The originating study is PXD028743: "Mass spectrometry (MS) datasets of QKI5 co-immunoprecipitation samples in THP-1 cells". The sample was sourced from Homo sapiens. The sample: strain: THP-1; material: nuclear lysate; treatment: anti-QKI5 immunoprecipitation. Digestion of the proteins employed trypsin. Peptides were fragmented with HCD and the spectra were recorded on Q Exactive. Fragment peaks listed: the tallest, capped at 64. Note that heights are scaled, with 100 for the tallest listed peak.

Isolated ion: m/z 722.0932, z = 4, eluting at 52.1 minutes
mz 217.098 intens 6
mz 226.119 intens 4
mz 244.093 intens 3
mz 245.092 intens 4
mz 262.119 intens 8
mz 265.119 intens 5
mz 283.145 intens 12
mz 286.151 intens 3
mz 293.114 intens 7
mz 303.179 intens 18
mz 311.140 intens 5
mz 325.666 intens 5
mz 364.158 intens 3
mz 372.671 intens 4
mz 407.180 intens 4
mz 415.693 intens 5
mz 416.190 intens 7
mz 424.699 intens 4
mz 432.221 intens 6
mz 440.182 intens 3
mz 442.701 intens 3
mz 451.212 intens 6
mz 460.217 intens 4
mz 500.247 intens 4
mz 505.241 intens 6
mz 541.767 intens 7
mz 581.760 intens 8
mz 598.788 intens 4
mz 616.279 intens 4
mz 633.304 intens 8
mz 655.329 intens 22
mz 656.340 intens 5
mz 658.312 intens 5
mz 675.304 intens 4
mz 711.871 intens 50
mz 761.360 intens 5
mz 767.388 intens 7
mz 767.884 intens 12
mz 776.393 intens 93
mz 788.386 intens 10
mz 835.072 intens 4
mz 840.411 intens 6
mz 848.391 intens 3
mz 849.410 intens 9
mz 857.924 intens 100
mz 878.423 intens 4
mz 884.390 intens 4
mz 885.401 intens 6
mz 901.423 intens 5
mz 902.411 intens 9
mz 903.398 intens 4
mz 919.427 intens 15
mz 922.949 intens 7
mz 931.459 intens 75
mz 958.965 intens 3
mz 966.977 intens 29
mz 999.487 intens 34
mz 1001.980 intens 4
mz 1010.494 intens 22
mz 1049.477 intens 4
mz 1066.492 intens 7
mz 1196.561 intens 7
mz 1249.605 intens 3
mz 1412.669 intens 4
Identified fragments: b2-NH3 = 245.092, b2 = 262.119, y2-NH3 = 286.151, y2 = 303.179, b6-NH3++ = 372.671, b7-H2O++ = 415.693, b7-NH3++ = 416.190, b7++ = 424.699, y3 = 432.221, b8-H2O++ = 451.212, b8++ = 460.217, y8++ = 500.247, b4 = 505.241, b5-NH3 = 616.279, b5 = 633.304, y5 = 675.304, b6 = 761.360, y6 = 788.386, b7 = 848.391, b14++ = 878.423, y7-NH3 = 885.401, b8-H2O = 901.423, b8 = 919.427, y8 = 999.487, y16-H2O++ = 1010.494, b9 = 1066.492
Leading candidate: FNKDQQSAFYE[Carbamidomethyl]ILNMPNLNEEQR
Confidence in the match: tentative, 55%
Next best: FNKDQQSAFYEILNM[Carbamidomethyl]PNLNEEQR - doubtful, 15%
Too few site-determining ions to place the modification firmly.
Precursor neutral mass: 2884.344 Da